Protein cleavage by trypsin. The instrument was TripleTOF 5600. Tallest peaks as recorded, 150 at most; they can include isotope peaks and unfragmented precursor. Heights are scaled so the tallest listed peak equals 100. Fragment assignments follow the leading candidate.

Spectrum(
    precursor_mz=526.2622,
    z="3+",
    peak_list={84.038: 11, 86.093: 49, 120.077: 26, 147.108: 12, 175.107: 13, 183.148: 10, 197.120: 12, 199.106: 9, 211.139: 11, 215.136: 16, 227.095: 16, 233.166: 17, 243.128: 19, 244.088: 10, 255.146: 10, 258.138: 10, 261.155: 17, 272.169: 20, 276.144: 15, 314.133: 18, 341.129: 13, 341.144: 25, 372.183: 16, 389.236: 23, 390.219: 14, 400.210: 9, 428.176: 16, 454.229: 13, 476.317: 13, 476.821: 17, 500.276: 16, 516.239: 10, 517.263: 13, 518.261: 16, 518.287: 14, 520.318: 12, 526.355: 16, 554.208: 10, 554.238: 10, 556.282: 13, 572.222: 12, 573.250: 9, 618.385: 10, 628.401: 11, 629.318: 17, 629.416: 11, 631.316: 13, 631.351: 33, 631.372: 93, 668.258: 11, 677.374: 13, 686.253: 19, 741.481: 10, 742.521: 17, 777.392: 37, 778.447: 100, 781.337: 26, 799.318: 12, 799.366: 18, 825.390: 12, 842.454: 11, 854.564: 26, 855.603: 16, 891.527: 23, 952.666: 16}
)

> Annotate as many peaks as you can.
y3 +LEK (389.236); y4 +E (518.287); y5 +L (631.372); y6 +F (778.447); y7 +L (891.527); b5 (572.222); b6 +N (686.253); b7 +L (799.366); y4-H2O (500.276); b5-H2O (554.208); b6-H2O (668.258); b7-H2O (781.337)

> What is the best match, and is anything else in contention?
EESPENLFLELEK (0.99)

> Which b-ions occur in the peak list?
b5, b6 and b7.

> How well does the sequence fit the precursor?
From the calculated m/z, 526.2629, an error of -1.3 ppm follows.